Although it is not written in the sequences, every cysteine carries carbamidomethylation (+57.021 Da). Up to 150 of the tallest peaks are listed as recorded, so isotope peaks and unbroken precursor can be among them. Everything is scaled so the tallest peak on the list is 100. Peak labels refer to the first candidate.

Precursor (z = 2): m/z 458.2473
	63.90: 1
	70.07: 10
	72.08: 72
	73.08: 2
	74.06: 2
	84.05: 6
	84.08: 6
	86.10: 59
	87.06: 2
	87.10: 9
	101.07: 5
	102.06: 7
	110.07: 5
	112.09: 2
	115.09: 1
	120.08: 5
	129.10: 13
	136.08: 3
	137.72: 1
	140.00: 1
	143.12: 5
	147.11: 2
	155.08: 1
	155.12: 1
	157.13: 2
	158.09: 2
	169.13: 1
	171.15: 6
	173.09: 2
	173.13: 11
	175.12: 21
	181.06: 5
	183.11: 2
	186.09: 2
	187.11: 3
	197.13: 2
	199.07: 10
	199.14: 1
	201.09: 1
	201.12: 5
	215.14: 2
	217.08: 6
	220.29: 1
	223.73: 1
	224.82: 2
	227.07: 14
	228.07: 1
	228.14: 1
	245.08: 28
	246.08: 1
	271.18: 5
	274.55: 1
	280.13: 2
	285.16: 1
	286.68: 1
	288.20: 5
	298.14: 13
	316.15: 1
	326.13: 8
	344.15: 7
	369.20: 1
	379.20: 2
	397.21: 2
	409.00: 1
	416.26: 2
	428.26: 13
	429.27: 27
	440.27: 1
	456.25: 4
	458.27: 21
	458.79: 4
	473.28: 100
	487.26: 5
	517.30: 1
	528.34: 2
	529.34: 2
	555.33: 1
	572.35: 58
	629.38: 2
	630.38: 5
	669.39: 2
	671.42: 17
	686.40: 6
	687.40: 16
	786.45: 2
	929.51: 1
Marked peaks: y(1) at 175.12 | y(2) at 288.20 | y(3) at 416.26 | y(4) at 473.28 | y(5) at 572.35 | y(5) 2+ at 286.68 | y(6) at 671.42 | y(7) at 786.45 | b(2) at 245.08 | b(3) at 344.15 | y(1)-NH3 at 158.09 | y(2)-NH3 at 271.18 | y(4)-NH3 at 456.25 | y(5)-NH3 at 555.33 | b(2)-H2O at 227.07 | b(3)-H2O at 326.13 | a(1) at 102.06 | a(2) at 217.08 | a(3) at 316.15 | int VV-CO at 171.15 | int GQ at 186.09 | int VV at 199.14 | int VGQ at 285.16 | immonium V at 72.08 | immonium E-H2O at 84.05 | immonium L/I at 86.10 | immonium Q at 101.07 | immonium R-NH3 at 112.09 | immonium V isotope at 73.08 | immonium L/I isotope at 87.10 | b(2)-H2O isotope at 228.07 | b(2) isotope at 246.08
Interpretation: EDVVGQLR
Est. probability: 99%
Modified residues: none
Formula: C38H66N12O14
Explained intensity: 66%
Order not shown by the fragments: none

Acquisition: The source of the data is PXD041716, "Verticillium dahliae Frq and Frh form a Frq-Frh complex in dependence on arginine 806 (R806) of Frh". Source organism: Verticillium dahliae JR2. The study tests whether the clock proteins Frq and Frh of the plant pathogenic fungus Verticillium dahliae form a complex, and whether this depends on arginine 806 of Frh. GFP pull-downs from strains expressing Frh-GFP or Frh(R806H)-GFP were compared with a wild-type control carrying free GFP, in three biological replicates. Recorded for this sample: strain: JR2; material: mycelium; medium: simulated xylem medium; time: 2 days; extract: GFP pull-down eluate. The proteins underwent trypsin digestion. Data acquired on Q Exactive HF. Note that fragments of known charge are reported as if singly charged.